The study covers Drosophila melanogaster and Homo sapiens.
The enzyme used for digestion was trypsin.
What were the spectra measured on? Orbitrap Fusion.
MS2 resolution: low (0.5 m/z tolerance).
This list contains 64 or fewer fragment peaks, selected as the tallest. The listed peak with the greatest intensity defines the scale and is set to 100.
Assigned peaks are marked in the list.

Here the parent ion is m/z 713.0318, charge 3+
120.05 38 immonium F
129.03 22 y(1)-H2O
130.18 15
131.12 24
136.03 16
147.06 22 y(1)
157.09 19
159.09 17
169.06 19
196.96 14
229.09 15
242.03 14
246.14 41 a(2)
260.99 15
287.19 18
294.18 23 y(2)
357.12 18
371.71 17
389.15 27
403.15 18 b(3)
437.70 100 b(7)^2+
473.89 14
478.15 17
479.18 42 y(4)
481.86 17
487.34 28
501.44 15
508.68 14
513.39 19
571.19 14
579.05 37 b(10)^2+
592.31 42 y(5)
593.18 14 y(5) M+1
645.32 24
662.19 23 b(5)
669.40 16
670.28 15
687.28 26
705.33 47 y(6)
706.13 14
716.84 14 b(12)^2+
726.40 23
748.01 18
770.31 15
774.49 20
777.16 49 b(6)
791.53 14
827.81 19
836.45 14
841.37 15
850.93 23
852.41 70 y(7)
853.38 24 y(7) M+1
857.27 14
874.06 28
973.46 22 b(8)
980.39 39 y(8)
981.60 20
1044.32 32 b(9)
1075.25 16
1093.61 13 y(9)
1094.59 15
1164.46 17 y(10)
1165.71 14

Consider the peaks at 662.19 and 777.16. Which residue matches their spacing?
A difference of 114.97 is observed; it matches aspartate (D), residue mass 115.03.

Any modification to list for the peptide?
The answer is yes: carbamidomethylation on C1 and carbamidomethylation on C4.

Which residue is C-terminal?
Lysine (K)

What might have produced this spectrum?
C[Carbamidomethyl]IEC[Carbamidomethyl]VDPVALQFIINAFK
P(correct): 99%

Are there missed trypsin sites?
Missed sites: 0.

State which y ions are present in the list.
y1, y2, y4, y5, y6, y7, y8, y9 and y10.

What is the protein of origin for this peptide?
Maternal protein pumilio (pum, P25822, Drosophila melanogaster), residues 1240 to 1257.

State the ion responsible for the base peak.
The peak at m/z 437.70 comes from b(7)^2+, that is, the first 7 residues (CIECVDP), charge 2+.